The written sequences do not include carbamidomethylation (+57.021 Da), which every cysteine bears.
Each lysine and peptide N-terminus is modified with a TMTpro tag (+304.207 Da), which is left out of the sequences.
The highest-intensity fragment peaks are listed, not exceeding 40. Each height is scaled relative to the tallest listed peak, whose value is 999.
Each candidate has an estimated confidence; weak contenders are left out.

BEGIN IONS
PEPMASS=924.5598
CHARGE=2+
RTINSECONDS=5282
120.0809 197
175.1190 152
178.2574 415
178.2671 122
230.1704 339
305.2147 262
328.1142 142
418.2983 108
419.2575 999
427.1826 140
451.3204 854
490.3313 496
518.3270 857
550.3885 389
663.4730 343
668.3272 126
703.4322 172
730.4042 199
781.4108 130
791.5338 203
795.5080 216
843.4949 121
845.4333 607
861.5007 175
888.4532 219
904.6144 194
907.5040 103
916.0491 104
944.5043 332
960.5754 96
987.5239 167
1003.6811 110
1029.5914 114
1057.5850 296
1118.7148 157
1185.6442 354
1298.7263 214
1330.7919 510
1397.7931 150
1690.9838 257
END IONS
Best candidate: NVPDDVLQLVK
P(correct): 99%
Elemental formula: C71[13C]14H144N16[15N]4O24 | Error: +2.0 ppm | Bond coverage: 9 of 10 | Source protein: Dipeptidase 1 (Dpep1, P31428) | Species: Mus musculus | Measured neutral mass: 1847.105 Da | Stretches of unproven order: P3-D4
Peak annotations: 305.2147 intact tag, 328.1142 int(PDD), 419.2575 b(1), 427.1826 int(VPDD), 451.3204 y(1), 490.3313 a(2), 518.3270 b(2), 550.3885 y(2), 663.4730 y(3), 668.3272 int(PDDVLQ), 730.4042 b(4), 791.5338 y(4), 845.4333 b(5), 904.6144 y(5), 916.0491 p-NH3²⁺, 944.5043 b(6), 1003.6811 y(6), 1029.5914 a(7), 1057.5850 b(7), 1118.7148 y(7), 1185.6442 b(8), 1298.7263 b(9), 1330.7919 y(9), 1397.7931 b(10)
Likely interfering peptide: LLGDASVSFTDNCVVGIQANTER (3+), giving 175.1190 y(1), 703.4322 b(4), 861.5007 b(6), 888.4532 y(8), 960.5754 b(7), 987.5239 y(9)

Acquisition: The sample was taken from Mus musculus. Sample details: material: heart. Proteins were cut into peptides with trypsin. The fragmentation method was HCD, and the measurements were made on Orbitrap Fusion Lumos.